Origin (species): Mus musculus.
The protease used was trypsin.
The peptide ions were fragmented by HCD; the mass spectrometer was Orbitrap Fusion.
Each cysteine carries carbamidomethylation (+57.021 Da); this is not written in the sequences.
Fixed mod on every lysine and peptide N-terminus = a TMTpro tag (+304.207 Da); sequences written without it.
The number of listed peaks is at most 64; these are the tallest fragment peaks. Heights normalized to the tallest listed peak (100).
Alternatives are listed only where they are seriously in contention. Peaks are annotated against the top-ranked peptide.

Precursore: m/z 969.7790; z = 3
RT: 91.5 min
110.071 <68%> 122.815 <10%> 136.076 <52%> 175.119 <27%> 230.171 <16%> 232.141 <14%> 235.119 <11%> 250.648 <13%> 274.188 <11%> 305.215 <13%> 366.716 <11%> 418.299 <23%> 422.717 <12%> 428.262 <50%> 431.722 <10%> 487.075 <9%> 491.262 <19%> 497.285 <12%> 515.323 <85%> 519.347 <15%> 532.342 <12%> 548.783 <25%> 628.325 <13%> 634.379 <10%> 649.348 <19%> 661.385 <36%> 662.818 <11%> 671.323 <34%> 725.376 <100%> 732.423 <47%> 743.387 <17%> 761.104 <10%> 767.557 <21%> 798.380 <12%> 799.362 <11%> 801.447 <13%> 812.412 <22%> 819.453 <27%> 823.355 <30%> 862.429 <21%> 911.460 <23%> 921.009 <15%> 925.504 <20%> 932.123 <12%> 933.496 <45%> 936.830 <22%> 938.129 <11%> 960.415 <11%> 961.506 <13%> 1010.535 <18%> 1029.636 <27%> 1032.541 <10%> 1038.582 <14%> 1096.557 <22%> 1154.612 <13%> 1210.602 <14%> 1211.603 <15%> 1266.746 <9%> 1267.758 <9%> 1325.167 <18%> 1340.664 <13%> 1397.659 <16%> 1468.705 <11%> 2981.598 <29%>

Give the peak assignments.
- 175.119: y(1) +R
- 232.141: y(2) +G
- 428.262: y(4) +PV
- 823.355: y(7) +PMS[+79.9663]
- 960.415: y(8) +H
- 418.299: b(1) +I
- 532.342: b(2) +N
- 661.385: b(3) +E
- 732.423: b(4) +A
- 819.453: b(5) +S
- 933.496: b(6) +N
- 1096.557: b(7) +Y
- 1210.602: b(8) +N
- 497.285: y(5)-H3PO4
- 628.325: y(6)-H3PO4
- 725.376: y(7)-H3PO4
- 862.429: y(8)-H3PO4
- 431.722: y(8)-H3PO4++
- 961.506: y(9)-H3PO4
- 1032.541: y(10)-H3PO4
- 1397.659: y(13)-H3PO4
- 1468.705: y(14)-H3PO4
- 801.447: b(5)-H2O
- 235.119: HP internal
- 110.071: imm. H
- 136.076: imm. Y
- 305.215: cleaved tag
- 1211.603: b(8) isotope

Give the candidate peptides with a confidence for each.
INEASNYNMASDYAVHPMS[+79.9663]PVGR
Certainty: 0.99
Next best: none